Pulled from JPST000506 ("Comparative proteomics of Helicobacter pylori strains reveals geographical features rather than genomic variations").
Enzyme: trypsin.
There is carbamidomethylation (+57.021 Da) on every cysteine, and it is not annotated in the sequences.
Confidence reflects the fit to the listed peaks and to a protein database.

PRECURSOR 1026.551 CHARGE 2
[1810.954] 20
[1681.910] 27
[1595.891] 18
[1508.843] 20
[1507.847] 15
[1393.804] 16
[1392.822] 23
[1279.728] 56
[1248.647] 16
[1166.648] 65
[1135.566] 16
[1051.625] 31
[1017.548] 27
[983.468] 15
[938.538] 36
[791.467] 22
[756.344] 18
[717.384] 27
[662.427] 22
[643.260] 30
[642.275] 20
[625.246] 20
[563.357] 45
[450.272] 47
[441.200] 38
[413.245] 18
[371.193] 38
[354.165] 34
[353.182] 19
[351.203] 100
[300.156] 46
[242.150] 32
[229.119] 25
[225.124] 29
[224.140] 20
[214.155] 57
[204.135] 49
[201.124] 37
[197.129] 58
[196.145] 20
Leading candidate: QLESSDLLDLFEVLVFGK (99%)
Elemental formula: C95H150N20O30
Calculated monoisotopic mass: 2051.0827 Da
Share of listed intensity explained: 80%
Cleavages seen: 14 of 17
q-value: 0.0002
Source protein: UPF0174 protein HP_1588 (HP_1588, O26107)
Protein's organism: Helicobacter pylori
Precursor neutral mass: 2051.087 Da
Stretches of unproven order: Q1-L2, G17-K18
Explained peaks: 351.203: y3; 1166.648: y10; 214.155: a2; 1279.728: y11; 204.135: y2; 450.272: y4; 563.357: y5; 371.193: b3; 441.200: b4-17; 201.124: int. DL-28; 938.538: y8; 354.165: b3-17; 242.150: b2; 1051.625: y9; 643.260: b6-17; 225.124: b2-17; 1681.910: y15; 1017.548: p-18(2+); 229.119: int. DL; 1392.822: y12; 662.427: y6; 791.467: y7; 1810.954: y16; 642.275: b6-18; 1508.843: y13 iso1; 224.140: b2-18; 353.182: b3-18; 756.344: b7-17; 983.468: b9-18; 1507.847: y13